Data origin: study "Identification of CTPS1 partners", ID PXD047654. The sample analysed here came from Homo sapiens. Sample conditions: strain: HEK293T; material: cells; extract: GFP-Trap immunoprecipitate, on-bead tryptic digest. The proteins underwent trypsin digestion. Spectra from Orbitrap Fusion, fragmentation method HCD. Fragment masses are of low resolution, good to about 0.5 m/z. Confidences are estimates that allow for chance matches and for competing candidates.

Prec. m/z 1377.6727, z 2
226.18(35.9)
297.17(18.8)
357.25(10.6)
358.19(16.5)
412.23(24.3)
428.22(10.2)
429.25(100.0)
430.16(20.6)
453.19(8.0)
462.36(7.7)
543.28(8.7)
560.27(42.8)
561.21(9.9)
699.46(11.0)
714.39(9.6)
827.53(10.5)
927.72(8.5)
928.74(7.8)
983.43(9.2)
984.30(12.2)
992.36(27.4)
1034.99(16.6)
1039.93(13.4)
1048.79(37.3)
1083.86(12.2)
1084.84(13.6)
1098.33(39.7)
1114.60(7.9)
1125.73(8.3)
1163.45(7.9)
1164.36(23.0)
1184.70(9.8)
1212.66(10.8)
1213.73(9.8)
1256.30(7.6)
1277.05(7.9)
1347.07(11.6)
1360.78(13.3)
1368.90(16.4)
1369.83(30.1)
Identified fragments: 429.25 is y4, 560.27 is y5, 358.19 is b3, 714.39 is b6, 827.53 is b7, 1212.66 is b10, 699.46 is b12++, 1048.79 is b18++, 1098.33 is b19++, 412.23 is y4-NH3, 543.28 is y5-NH3, 453.19 is b4-H2O, 1184.70 is a10, 1368.90 is precursor-H2O++, 430.16 is y4 iso1, 561.21 is y5 iso1, 1213.73 is b10 iso1
Leading candidate: EDLLDQLKQEGQVGHYELVMPQAN
Posterior probability: 99%
Mods: none | Elemental formula: C119H188N32O41S | Theoretical neutral mass: 2753.3330 Da | Intensity explained: 55% | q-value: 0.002 | Source protein: NF-kappa-B-repressing factor (NKRF, O15226) | Protein positions: 667-690 | Neutral mass: 2753.331 Da | Residues whose order the peaks leave open: E1-L3, L4-Q6, K8-E10, G11-Q12, V13-L18, P21-N24